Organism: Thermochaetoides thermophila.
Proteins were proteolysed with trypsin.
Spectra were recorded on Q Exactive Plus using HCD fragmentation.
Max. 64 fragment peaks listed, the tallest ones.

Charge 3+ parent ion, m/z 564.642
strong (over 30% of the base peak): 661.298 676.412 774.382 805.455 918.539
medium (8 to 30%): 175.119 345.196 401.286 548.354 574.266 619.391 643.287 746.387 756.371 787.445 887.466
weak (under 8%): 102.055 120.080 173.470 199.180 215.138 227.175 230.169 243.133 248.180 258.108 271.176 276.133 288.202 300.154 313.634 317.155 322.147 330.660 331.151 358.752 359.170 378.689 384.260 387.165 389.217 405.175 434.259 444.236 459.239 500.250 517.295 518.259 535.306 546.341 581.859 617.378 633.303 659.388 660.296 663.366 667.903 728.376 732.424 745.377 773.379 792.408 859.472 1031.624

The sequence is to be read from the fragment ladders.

The neutral mass is 1690.904 Da for the 3+ precursor at m/z 564.642.

The y ladder begins at 19.018 (water plus a proton) and is read from the C-terminus:
y1 175.119: +156.101 = R
y2 288.202: +113.083 = L/I
y3 401.286: +113.084 = L/I
y4 548.354: +147.068 = F
y5 619.391: +71.037 = A
y6 676.412: +57.021 = G
y7 805.455: +129.043 = E
y8 918.539: +113.084 = L/I
y9 1031.624: +113.085 = L/I
MH+ exceeds the last y ion by 660.29, corresponding to a stretch of undetermined residues

b series, N-terminal residue first, counted from a proton (1.007):
b1 345.196: +344.189 = a gap consistent with D, after taking off the terminal +229.16
b2 459.239: +114.043 = N
b3 574.266: +115.027 = D
b4 661.298: +87.032 = S
b5 774.382: +113.084 = L/I
b6 887.466: +113.084 = L/I

Partial sequence: [344.189]NDSLLEGAFLLR. Mass does not tell L from I, so L stands for either.

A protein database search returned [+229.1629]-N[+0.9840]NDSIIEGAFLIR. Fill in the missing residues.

[+229.1629]-N[+0.9840] weighs 344.190, for the gap of 344.189.
The peptide's calculated mass is 1690.909 Da.

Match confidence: 95%
Assignments:
774.38: b(5)
676.41: y(6)
805.46: y(7)
661.30: b(4)
918.54: y(8)
574.27: b(3)
643.29: b(4)-H2O
746.39: a(5)
548.35: y(4)
175.12: y(1)
345.20: b(1)
756.37: b(5)-H2O
887.47: b(6)
619.39: y(5)
401.29: y(3)
787.45: y(7)-H2O
288.20: y(2)
120.08: imm(F)
243.13: internal-IE
215.14: internal-IE-CO
459.24: b(2)
633.30: a(4)
276.13: internal-GAF
271.18: y(2)-NH3
389.22: internal-GAFL
102.06: imm(E)
230.17: intact tag
300.15: internal-IEG
384.26: y(3)-NH3
199.18: internal-II-CO
1031.62: y(9)
258.11: internal-EGA
227.18: internal-II
859.47: a(6)
405.18: internal-EGAF
659.39: y(6)-NH3